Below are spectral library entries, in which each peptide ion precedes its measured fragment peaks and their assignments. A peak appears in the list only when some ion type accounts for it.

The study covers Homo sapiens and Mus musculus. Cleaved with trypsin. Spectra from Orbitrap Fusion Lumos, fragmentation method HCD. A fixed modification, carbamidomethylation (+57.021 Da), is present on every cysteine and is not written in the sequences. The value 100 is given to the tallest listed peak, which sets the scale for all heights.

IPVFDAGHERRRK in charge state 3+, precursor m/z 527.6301
147.113 2 y1
169.134 12 int(PV-CO)
183.149 4 a2
197.128 6 int(PV)
211.144 6 b2
308.212 2 y4++
310.213 1 b3
344.196 1 int(PVF)
457.585 2 y11+++
459.224 3 int(PVFD)
489.936 100 y12+++
496.286 1 y8-H2O++
496.780 2 y8-NH3++
505.292 20 y8++
554.291 2 b5-H2O
562.805 6 y9++
627.333 4 y10-H2O++
627.828 7 y10-NH3++
636.339 41 y10++
676.867 3 y11-H2O++
677.361 5 y11-NH3++
685.873 35 y11++
725.395 4 y12-H2O++
725.889 7 y12-NH3++
734.399 40 y12++
Chance of being right: 99%

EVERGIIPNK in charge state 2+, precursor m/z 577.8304
147.113 12 y1
201.123 9 a2
212.103 9 int(PN)
244.129 3 y2-NH3
261.156 5 y2
340.198 5 y3-H2O
341.182 12 y3-NH3
358.208 53 y3
471.292 4 y4
513.309 3 y9++
568.824 12 prec-H2O++
656.372 3 a6
684.367 13 b6
769.454 22 a7
779.440 8 b7-H2O
797.451 100 b7
926.538 2 y8
1008.545 16 b9
Chance of being right: 99%

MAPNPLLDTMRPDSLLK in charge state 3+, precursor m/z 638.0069
147.113 5 y1
175.090 14 a2
183.150 3 int(PL-CO)
184.108 9 int(PN-CO)
203.085 7 b2
211.144 3 int(PL)
212.103 40 int(PN)
260.197 3 y2
324.229 1 int(PLL)
342.203 3 int(LLD)
422.241 1 int(PNPL)
439.255 2 int(PLLD)
460.314 6 y4
530.795 5 y9++
570.647 23 y15+++
570.982 27 y15+++ M+1
588.309 5 y10++
644.851 9 y11++
650.351 2 int(PNPLLD)
672.393 3 y6
701.393 6 y12++
740.914 3 y13-H2O++
741.413 3 y13-H2O++ M+1
749.919 100 y13++
798.431 2 y14-NH3++
806.940 15 y14++
846.954 1 y15-NH3++
855.466 25 y15++
890.984 4 y16++
891.485 5 y16++ M+1
1060.580 4 y9
1175.607 5 y10
1288.690 4 y11
1498.825 3 y13
Chance of being right: 99%

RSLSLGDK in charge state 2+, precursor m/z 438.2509
147.113 40 y1
173.056 2 int(GD)
173.128 2 int(SL-CO)
201.123 2 int(SL)
227.114 2 b2-NH3
244.129 5 y2-H2O
245.113 3 y2-NH3
262.140 18 y2
319.161 21 y3
329.230 3 a3
357.224 5 b3
416.262 3 a4
426.246 6 b4-H2O
429.245 13 prec-H2O++
429.738 14 prec-NH3++
432.245 5 y4
444.256 26 b4
519.277 5 y5
529.346 25 a5
540.316 2 b5-NH3
557.340 23 b5
586.368 7 a6
597.337 3 b6-NH3
614.361 36 b6
632.365 4 y6
711.377 3 b7-H2O
712.362 12 b7-NH3
719.392 7 y7
729.388 100 b7
Chance of being right: 99%